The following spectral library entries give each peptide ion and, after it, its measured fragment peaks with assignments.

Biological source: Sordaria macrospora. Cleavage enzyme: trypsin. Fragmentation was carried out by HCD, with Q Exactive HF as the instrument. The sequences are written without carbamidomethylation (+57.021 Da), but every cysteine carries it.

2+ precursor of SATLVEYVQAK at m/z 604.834
84.082	19	immonium K-NH3
84.528	11	?
85.631	13	?
86.097	47	immonium L/I
87.658	12	?
98.826	12	?
101.072	19	immonium Q
120.081	12	?
129.102	12	y1-H2O
130.086	11	y1-NH3
131.082	22	a2
136.076	100	immonium Y
136.674	12	?
159.077	62	b2
173.091	12	internal AT
175.121	17	?
187.145	72	internal TL-CO
197.129	15	internal TL-H2O
215.140	16	internal TL
218.150	22	y2
229.118	11	internal VE
237.264	10	?
242.113	56	b3-H2O
242.997	10	?
259.202	10	?
260.125	53	b3
263.139	12	internal YV
265.120	51	internal EY-CO
293.114	23	internal EY
305.103	30	?
327.202	22	?
329.183	14	y3-NH3
346.209	21	y3
355.199	20	b4-H2O
369.542	11	?
387.810	10	?
391.198	13	internal YVQ
392.181	15	internal VEY
545.311	14	?
608.339	20	y5
737.390	79	y6
836.451	69	y7
How sure: 99%